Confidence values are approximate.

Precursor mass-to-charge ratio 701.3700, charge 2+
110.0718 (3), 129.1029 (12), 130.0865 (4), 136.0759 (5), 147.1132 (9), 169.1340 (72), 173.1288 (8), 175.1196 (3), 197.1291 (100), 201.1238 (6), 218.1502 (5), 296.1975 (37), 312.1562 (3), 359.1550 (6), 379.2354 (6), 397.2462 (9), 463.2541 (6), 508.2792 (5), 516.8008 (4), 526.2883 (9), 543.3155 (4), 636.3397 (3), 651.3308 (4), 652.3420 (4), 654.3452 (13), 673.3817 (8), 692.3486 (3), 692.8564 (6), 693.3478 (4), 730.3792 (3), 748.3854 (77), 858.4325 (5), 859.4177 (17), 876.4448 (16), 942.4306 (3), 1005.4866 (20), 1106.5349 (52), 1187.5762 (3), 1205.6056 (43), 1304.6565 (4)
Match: PVVTEQPSTSSAAK
P(correct): 99%
Elemental formula: C59H100N16O23
Precursor error: +7.6 ppm
Intensity explained: 90%
Protein: PH-interacting protein (PHIP, Q8WWQ0)
Organism: Homo sapiens
Precursor neutral mass: 1400.725 Da
Residues whose order the peaks leave open: P1-V2, S8-T9, S10-A12
Ions assigned: 129.1029 [y1-18], 130.0865 [y1-17], 147.1132 [y1], 169.1340 [a2], 197.1291 [b2], 201.1238 [y2-17], 218.1502 [y2], 296.1975 [b3], 359.1550 [int TEQ], 379.2354 [b4-18], 397.2462 [b4], 463.2541 [y5], 508.2792 [b5-18], 526.2883 [b5], 636.3397 [b6-18], 651.3308 [y7], 654.3452 [b6], 692.8564 [precursor-17^2], 730.3792 [y8-18], 748.3854 [y8], 858.4325 [y9-18], 859.4177 [y9-17], 876.4448 [y9], 1005.4866 [y10], 1106.5349 [y11], 1205.6056 [y12]

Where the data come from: Sample species: Homo sapiens. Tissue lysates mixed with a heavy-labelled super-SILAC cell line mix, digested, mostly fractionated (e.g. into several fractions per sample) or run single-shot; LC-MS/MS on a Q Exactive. Frag. method: HCD.